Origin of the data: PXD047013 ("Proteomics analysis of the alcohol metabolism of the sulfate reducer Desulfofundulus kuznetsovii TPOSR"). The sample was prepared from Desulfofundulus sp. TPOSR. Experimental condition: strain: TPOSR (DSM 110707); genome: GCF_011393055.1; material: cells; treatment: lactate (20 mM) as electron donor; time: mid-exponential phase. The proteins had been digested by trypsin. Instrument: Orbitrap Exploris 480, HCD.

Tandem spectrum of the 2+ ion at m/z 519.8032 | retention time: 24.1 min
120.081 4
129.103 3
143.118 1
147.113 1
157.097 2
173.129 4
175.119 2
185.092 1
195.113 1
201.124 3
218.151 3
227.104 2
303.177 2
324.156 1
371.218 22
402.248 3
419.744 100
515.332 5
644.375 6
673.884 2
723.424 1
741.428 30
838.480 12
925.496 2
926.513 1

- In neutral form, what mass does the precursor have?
  1037.592 Da [(m/z − 1.00728) × 2].

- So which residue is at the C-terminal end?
  Arginine, i.e. R.

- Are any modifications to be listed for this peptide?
  The answer is no.

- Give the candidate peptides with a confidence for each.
  LSPPGLVAER (confidence 99%)

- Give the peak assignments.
  419.74  y8^2
741.43  y7
371.22  y7^2
838.48  y8
644.38  y6
173.13  a2
201.12  b2
175.12  y1
157.10  int SP-28
185.09  int SP
195.11  int PP

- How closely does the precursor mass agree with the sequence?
  Theory gives m/z 519.8007; the error is then +4.7 ppm.

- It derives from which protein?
  NADH-quinone oxidoreductase subunit F (GFC01_06635, A0A6N7IQZ9, Desulfofundulus thermobenzoicus), residues 624 to 633.

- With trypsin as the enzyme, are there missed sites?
  None present.

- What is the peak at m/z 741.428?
  You are looking at y7 at m/z 741.428, which corresponds to the last 7 residues (PGLVAER), charge 1+.